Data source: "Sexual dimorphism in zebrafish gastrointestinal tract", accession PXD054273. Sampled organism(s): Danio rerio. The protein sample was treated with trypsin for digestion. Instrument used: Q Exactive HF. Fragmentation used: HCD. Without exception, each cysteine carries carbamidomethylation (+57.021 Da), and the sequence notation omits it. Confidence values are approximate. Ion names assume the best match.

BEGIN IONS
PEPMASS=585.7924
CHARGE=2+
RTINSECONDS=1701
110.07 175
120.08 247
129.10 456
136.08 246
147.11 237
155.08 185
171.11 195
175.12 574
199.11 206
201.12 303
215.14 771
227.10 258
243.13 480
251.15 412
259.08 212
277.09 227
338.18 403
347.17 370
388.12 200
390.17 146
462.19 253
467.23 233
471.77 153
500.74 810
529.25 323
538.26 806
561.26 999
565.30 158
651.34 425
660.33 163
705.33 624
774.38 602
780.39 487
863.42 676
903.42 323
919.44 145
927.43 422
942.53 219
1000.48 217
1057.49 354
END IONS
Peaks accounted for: {"y1 +R": 175.12, "y3 +GD": 347.17, "y4 +D": 462.19, "y5 +V": 561.26, "y6 +V": 660.33, "y7 +N": 774.38, "y8 +E": 903.42, "y9 +P": 1000.48, "y9++": 500.74, "y10 +G": 1057.49, "y10++": 529.25, "b2 +IG": 171.11, "b9-H2O": 863.42}
Peptide: IGPENVVDGDR [99%]
Formula: C48H79N15O19 | Bonds covered: 9 of 10 | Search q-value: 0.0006 | Specificity: one end was not made by the enzyme